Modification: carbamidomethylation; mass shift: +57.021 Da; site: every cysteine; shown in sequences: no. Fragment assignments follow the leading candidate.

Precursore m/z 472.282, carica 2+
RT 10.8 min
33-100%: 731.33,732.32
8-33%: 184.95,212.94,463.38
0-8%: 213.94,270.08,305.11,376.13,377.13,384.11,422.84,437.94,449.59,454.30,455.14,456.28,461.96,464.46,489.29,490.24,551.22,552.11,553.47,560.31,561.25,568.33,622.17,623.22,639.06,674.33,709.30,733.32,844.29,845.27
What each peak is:
* 184.95 = a2+
* 212.94 = b2+
* 270.08 = b3+
* 305.11 = y3+
* 376.13 = y4+
* 377.13 = y4+ 13C
* 384.11 = b4+
* 422.84 = y9++
* 455.14 = b5+
* 456.28 = b5+ 13C
* 463.38 = precursor-H2O++
* 489.29 = y5+
* 490.24 = y5+ 13C
* 551.22 = b6-NH3+
* 552.11 = b6-NH3+ 13C
* 560.31 = y6+
* 561.25 = y6+ 13C
* 568.33 = b6+
* 674.33 = y7+
* 709.30 = b8-NH3+
* 731.33 = y8+
* 732.32 = y8+ 13C
* 844.29 = y9+
* 845.27 = y9+ 13C
Putative peptide: VLGNAIASAK
Conf.: 99%
Mods: none; Theoretical neutral mass: 942.5498 Da; Explained intensity: 89%; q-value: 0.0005; From protein: D-xylose ABC transporter, periplasmic substrate-binding protein (Rpic_4913, B2UK96); Protein positions: 97-106; Neutral mass: 942.549 Da

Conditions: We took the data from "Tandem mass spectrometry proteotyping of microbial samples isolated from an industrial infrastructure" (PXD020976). Enzyme: trypsin. Which instrument? LTQ Orbitrap. Expect fragment mass errors of up to 0.5 m/z.